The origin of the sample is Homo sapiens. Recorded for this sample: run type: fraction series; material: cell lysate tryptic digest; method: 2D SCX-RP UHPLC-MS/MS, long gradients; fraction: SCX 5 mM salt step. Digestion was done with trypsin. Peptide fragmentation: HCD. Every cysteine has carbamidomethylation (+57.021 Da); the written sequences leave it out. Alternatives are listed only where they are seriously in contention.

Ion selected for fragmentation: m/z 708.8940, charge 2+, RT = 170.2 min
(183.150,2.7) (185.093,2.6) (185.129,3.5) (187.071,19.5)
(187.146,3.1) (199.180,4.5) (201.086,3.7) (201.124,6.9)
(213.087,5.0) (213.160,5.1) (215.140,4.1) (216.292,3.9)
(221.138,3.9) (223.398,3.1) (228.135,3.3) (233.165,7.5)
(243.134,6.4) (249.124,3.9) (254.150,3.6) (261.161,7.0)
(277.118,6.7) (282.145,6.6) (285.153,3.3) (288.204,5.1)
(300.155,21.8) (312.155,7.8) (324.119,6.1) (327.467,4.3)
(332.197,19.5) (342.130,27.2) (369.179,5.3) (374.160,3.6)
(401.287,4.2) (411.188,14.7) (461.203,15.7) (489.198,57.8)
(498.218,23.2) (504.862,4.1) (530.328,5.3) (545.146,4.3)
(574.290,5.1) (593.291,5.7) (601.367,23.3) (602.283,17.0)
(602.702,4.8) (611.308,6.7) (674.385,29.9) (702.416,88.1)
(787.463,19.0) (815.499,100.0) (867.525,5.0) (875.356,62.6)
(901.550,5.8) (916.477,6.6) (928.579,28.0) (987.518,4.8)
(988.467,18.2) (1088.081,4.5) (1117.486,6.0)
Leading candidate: [-17.0265]-QTEFIITAEILR
Estimated confidence: 0.99
Calculated mass: 1415.7660 Da; Matched intensity: 55%; Cleavages seen: 9 of 11; Source protein: Tuberin (TSC2, P49815); Protein's organism: Homo sapiens; Residues the ladder does not order: Q1-T2, L11-R12
Peak identities: y2 288.204, y3 401.287, y4 530.328, y5 601.367, y6 702.416, y7 815.499, y8 928.579, b2 213.087, b3 342.130, b4 489.198, b5 602.283, b3-H2O 324.119, a2 185.093, a4 461.203, a5 574.290, int. IT-CO 187.146, int. AE 201.086, int. IT 215.140, int. FI-CO 233.165, int. EI 243.134, int. EF-CO 249.124, int. FI 261.161, int. EF 277.118